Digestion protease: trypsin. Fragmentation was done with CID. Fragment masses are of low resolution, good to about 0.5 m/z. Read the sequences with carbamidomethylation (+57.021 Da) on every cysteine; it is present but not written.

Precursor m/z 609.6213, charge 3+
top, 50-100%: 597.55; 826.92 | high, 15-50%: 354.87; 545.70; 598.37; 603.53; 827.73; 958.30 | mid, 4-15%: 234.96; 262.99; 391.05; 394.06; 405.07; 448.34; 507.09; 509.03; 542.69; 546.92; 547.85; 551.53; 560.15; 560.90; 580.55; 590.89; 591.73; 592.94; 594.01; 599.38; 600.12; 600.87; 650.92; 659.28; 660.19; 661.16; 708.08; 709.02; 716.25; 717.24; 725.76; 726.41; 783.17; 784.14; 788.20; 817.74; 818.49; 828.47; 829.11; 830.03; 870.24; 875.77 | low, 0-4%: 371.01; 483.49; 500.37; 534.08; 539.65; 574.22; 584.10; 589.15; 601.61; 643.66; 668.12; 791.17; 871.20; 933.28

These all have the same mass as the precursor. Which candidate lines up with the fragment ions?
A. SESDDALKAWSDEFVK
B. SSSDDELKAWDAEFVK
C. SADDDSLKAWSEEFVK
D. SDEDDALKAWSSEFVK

SSSDDELKAWDAEFVK, labeled B. The counts of b and y ions that match are 3 for A, 14 for B, 6 for C and 3 for D.

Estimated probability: 0.99
What each peak is: y6^2 at 354.87; y12^2 at 725.76; y14^2 at 826.92; b9 at 933.28; b10^2 at 560.15; y14-18^3 at 545.70; b7-18 at 716.25; y13^2 or b14-17^2 at 783.17; b7-18 13C at 717.24